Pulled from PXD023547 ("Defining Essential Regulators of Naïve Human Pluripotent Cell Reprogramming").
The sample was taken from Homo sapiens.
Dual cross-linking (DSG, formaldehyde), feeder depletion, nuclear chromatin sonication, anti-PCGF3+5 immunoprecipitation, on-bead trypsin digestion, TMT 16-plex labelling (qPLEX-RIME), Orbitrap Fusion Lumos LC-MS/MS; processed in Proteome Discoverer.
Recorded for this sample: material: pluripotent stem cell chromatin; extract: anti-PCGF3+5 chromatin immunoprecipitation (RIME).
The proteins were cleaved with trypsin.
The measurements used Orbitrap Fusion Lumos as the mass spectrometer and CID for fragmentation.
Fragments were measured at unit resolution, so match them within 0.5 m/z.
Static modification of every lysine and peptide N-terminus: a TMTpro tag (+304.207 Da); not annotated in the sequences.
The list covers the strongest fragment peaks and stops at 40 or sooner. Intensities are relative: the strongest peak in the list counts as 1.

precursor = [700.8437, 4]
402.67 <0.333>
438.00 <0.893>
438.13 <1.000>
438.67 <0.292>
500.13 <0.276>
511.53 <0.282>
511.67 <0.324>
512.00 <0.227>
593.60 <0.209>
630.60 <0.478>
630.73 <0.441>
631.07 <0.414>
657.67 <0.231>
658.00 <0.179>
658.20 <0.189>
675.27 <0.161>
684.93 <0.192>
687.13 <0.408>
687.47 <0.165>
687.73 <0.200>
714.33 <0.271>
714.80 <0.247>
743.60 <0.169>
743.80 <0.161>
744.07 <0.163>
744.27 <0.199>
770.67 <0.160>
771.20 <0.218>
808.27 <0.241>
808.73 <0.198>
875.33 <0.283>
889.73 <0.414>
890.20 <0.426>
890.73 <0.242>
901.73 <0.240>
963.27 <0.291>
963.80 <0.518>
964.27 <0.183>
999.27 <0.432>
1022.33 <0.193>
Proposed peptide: EQQNAFYEILNM[+15.9949]PNLNEEQR
Estimated probability: 90%
Runners-up: nothing close
Elemental formula: C114[13C]7H187N31[15N]2O41S; Calculated mass: 2799.3458 Da; Precursor error: -0.1 ppm; Bonds covered: 8 of 19; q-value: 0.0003; Source protein: Immunoglobulin G-binding protein A (spa, P38507); Stretches of unproven order: E1-A5, N11-M12, P13-L15, N16-R20
Identified fragments: 675.27 = y5, 630.60 = y10^2, 687.13 = y11^2, 744.27 = y12^2, 808.27 = y13^2, 890.20 = y14^2, 963.80 = y15^2, 875.33 = b5, 1022.33 = b6, 771.20 = b10^2, 901.73 = b12^2, 658.20 = y5-NH3 or b8^2, 999.27 = y16^2 or y8